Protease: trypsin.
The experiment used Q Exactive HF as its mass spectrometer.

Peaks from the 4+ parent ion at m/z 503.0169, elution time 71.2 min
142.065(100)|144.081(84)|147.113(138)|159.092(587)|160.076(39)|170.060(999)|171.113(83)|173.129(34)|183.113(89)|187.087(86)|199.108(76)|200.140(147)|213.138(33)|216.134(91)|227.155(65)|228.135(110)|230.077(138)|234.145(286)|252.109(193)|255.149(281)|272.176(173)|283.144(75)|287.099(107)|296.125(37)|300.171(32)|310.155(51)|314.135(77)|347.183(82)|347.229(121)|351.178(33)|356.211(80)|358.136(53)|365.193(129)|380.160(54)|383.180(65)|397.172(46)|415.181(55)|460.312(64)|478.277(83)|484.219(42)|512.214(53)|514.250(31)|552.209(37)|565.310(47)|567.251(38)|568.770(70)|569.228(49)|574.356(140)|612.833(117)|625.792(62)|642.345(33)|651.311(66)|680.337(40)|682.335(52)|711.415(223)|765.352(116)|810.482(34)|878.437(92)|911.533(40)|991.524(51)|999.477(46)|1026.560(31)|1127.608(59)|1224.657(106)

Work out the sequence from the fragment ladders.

Neutral mass 2008.038 Da (precursor m/z 503.0169, 4+).

y ladder, starting at 19.018 for water plus a proton, read from the C-terminus:
y1 147.113: +128.095 = K
y2 234.145: +87.032 = S
y3 347.229: +113.084 = L/I
y4 460.312: +113.083 = L/I
y5 574.356: +114.044 = N
y6 711.415: +137.059 = H
y7 810.482: +99.067 = V
y8 911.533: +101.051 = T
y9 1026.560: +115.027 = D
y10 1127.608: +101.048 = T
y11 1224.657: +97.049 = P
Last y ion to whole peptide (MH+): 784.39 = an unread stretch

What the steps support is [784.39 Da]PTDTVHNLLSK; they leave the rest open. L stands for leucine or isoleucine, which have the same mass.

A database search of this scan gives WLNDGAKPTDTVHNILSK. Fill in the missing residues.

Gap 784.39 -> WLNDGAK (784.387)
The whole peptide comes to 2008.038 Da, against 2008.038 measured.

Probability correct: 99%
Interpreted peaks: {"y1": 147.113, "immonium W": 159.092, "y2-H2O": 216.134, "y2": 234.145, "a2": 272.176, "int NDG": 287.099, "int PTD-H2O": 296.125, "b2": 300.171, "int PTD": 314.135, "y3": 347.229, "int VHN": 351.178, "y6++": 356.211, "int NDGA": 358.136, "int HNI": 365.193, "int PTDT": 415.181, "y4": 460.312, "int HNIL": 478.277, "b4-NH3": 512.214, "int PTDTV": 514.250, "y5": 574.356, "y11++": 612.833, "int PTDTVH": 651.311, "y6": 711.415, "y7": 810.482, "y8": 911.533, "y9": 1026.560, "y10": 1127.608, "y11": 1224.657}